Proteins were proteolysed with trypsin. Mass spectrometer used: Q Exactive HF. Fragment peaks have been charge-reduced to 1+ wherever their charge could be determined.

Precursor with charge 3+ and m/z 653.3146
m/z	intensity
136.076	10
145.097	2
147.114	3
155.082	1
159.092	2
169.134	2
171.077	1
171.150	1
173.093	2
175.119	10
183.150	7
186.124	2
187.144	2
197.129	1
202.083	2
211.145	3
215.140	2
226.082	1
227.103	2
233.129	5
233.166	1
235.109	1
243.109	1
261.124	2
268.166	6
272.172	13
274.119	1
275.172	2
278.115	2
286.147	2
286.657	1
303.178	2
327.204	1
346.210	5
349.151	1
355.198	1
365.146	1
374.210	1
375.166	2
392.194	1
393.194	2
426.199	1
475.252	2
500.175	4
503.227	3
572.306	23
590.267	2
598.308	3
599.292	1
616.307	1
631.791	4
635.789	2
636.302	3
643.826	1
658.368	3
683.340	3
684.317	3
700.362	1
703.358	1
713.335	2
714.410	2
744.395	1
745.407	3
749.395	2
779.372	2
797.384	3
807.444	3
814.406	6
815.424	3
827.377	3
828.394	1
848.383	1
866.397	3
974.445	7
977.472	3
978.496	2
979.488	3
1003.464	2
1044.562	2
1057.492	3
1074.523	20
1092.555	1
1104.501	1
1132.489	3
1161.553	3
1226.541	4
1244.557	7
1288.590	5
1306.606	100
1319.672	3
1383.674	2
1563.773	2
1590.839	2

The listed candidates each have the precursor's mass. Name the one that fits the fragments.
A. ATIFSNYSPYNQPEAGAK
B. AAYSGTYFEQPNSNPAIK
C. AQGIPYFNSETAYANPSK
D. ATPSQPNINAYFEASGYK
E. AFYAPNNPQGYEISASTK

Choice A (ATIFSNYSPYNQPEAGAK).

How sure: confident
Explained peaks: 136.076 imm(Y), 145.097 a2, 147.114 y1, 155.082 b2-H2O, 173.093 b2, 187.144 TI-CO internal, 197.129 TI-H2O internal, 202.083 SN internal, 215.140 TI internal, 227.103 PE internal, 233.129 PY-CO internal, 235.109 FS internal, 243.109 NQ internal, 261.124 PY internal, 268.166 b3-H2O, 275.172 y3, 278.115 NY internal, 286.657 y6++, 346.210 y4, 349.151 FSN internal, 365.146 SNY internal, 375.166 PYN internal, 426.199 QPEA internal, 475.252 y5, 503.227 PYNQ internal, 572.306 y6, 616.307 b6-H2O, 683.340 y7-NH3, 700.362 y7, 779.372 b7-H2O, 797.384 b7, 814.406 y8, 866.397 b8-H2O, 977.472 y9, 1057.492 y10-NH3, 1074.523 y10, 1161.553 y11, 1306.606 y12-H2O